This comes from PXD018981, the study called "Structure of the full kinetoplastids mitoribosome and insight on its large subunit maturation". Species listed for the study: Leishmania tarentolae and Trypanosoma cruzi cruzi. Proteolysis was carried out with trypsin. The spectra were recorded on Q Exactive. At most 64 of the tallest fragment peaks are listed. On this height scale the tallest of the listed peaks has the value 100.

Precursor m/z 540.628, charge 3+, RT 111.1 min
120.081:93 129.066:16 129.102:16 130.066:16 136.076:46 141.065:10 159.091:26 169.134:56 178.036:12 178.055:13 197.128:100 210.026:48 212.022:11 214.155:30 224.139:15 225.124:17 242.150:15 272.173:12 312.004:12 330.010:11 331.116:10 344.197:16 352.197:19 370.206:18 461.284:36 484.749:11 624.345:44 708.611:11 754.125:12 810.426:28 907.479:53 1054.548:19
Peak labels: 461.284 is y4 | 624.345 is y5 +Y | 810.426 is y6 +W | 907.479 is y7 +P | 1054.548 is y8 +F | 242.150 is b2 +QL | 370.206 is b3 +Q | 129.102 is y1-H2O | 224.139 is b2-H2O | 225.124 is b2-NH3 | 352.197 is b3-H2O | 214.155 is a2 | 169.134 is int PV-CO | 197.128 is int PV | 344.197 is int PVF | 120.081 is immonium F | 136.076 is immonium Y | 159.091 is immonium W
Suggested sequence: QLQPVFPWYASRK (firm)
Share of listed intensity explained: 76%
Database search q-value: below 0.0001
Protein: Uncharacterized protein (LtaPh_3028900, A0A640KMF6)
Position in protein: 35-47
Organism: Leishmania tarentolae
Residues whose order the peaks leave open: Q1-L2, P4-V5, A10-K13